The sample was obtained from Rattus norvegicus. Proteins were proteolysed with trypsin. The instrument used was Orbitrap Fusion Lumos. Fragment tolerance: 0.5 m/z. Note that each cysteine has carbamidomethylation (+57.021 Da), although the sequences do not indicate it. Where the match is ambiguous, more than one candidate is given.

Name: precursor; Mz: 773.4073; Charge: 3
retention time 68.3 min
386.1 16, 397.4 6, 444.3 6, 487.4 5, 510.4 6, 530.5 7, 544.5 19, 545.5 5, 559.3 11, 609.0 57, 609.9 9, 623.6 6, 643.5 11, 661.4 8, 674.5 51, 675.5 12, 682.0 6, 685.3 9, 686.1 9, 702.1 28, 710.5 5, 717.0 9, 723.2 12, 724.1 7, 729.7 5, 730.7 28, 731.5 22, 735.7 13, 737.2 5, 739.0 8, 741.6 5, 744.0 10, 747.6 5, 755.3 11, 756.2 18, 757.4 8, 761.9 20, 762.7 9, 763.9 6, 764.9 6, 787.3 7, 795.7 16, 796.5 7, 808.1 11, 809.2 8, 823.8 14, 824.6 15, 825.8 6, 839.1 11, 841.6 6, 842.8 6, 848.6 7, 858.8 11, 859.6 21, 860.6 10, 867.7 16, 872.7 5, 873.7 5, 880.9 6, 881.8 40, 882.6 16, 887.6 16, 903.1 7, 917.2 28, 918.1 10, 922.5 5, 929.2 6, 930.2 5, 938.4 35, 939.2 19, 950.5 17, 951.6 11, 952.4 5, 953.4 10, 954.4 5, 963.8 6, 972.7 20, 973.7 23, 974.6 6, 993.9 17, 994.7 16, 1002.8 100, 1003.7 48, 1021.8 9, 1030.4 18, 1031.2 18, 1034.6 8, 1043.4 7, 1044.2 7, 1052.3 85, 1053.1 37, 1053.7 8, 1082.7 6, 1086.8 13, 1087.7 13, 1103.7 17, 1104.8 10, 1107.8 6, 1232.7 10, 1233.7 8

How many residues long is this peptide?
The peptide has 19 residues.

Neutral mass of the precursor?
In daltons, 2317.200, from (m/z − 1.00728) × 3.

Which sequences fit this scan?
NTVEIFKFQEEENSLLHLK (confidence 0.99)

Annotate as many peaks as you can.
397.4 is y3, 444.3 is b4, 510.4 is y4, 623.6 is y5, 674.5 is b11-H2O(2+), 710.5 is y6, 739.0 is b12-H2O(2+), 744.0 is y12(2+), 808.1 is y13(2+), 824.6 is y7, 825.8 is y7 M+1, 848.6 is b14(2+), 881.8 is y14(2+), 938.4 is y15(2+), 953.4 is y8, 954.4 is y8 M+1, 1002.8 is y16(2+), 1030.4 is b17(2+), 1052.3 is y17(2+), 1082.7 is y9, 1086.8 is b18(2+)

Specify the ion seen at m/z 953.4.
The peak at m/z 953.4 belongs to y8, i.e. the last 8 residues (ENSLLHLK), charge 1+.